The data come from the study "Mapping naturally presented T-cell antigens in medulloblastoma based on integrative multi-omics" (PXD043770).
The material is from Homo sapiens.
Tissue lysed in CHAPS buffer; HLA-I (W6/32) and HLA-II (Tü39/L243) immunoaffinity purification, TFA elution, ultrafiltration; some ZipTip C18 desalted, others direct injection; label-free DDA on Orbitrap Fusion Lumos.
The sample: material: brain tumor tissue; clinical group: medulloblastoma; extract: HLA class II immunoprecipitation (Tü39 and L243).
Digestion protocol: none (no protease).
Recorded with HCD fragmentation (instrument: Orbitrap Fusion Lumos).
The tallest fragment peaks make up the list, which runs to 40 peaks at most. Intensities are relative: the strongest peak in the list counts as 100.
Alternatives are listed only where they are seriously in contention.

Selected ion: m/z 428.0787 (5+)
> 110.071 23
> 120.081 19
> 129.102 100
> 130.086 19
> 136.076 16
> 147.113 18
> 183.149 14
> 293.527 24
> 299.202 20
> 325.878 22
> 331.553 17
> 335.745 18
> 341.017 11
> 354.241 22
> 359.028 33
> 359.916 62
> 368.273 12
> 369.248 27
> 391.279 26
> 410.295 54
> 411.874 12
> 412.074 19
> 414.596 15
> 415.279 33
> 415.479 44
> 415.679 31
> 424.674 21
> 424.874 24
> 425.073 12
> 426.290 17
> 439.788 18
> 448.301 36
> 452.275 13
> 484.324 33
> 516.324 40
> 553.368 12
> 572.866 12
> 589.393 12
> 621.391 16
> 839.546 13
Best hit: RRVLKKNPLKNLRIM[Oxidation]LK (confidence 0.90)
Matched intensity: 62%
Backbone bonds with an ion: 6 of 16
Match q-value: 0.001
Species: Homo sapiens
Measured neutral mass: 2135.357 Da
Matched peaks: 129.102 = y1-H2O+, 415.479 = prec-CH4SO^5 M+1, 516.324 = y8++, 448.301 = b7++, 484.324 = y8-CH4SO++, 415.279 = prec-CH4SO^5, 415.679 = prec-CH4SO^5 M+2, 369.248 = b9+++, 391.279 = b6++, 424.874 = prec-NH3^5 M+1, 424.674 = prec-NH3^5, 299.202 = b7+++, 130.086 = y1-NH3+, 147.113 = y1+, 439.788 = b7-NH3++, 331.553 = b8+++, 621.391 = y10++, 414.596 = y10+++, 452.275 = y7++, 839.546 = y7-CH4SO+, 425.073 = prec-NH3^5 M+2, 589.393 = y10-CH4SO++, 572.866 = y9++, 553.368 = b9++